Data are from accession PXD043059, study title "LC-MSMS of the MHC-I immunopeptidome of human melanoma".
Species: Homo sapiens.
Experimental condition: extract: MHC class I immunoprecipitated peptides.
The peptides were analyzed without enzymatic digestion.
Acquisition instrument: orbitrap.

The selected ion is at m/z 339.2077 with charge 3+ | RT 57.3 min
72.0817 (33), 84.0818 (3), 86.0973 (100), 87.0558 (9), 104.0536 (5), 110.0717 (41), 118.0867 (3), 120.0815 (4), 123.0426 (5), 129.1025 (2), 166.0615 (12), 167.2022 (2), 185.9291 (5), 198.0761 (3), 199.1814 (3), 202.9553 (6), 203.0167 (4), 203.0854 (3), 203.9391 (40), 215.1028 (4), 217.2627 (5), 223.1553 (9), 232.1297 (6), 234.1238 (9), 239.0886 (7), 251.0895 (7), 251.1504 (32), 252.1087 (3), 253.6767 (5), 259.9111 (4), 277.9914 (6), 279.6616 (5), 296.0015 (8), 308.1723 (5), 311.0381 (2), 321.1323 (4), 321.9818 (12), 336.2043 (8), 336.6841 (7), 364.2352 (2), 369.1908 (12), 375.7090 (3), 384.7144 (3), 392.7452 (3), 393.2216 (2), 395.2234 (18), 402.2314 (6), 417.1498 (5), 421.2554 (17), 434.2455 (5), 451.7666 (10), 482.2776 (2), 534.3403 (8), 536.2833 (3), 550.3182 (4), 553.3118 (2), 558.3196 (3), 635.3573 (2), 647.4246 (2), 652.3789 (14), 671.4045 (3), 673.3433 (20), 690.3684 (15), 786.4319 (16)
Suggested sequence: LLHGLIHNV
Reliability: 0.99
Chemical formula: C47H78N14O11 | Monoisotopic mass: 1014.5974 Da | Precursor error: +3.8 ppm | Share of listed intensity explained: 55% | Backbone bonds with an ion: 8 of 8 | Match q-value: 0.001 | Protein match: F-box/LRR-repeat protein 5 (FBXL5, Q9UKA1) | Taxon: Homo sapiens | Neutral mass: 1014.601 Da | Order not shown by the fragments: none
Fragment ions:
72.08,imm V
86.10,imm L/I
87.06,imm N
110.07,imm H
118.09,y1
199.18,a2
215.10,y2-NH3
223.16,int. LH-CO
232.13,y2
251.15,int. LH
252.11,int. HN
308.17,int. LHG
364.24,b3
369.19,y3
392.75,b7++
395.22,y7++
421.26,b4
451.77,y8++
482.28,y4
534.34,b5
635.36,y6-NH3
647.42,b6
652.38,y6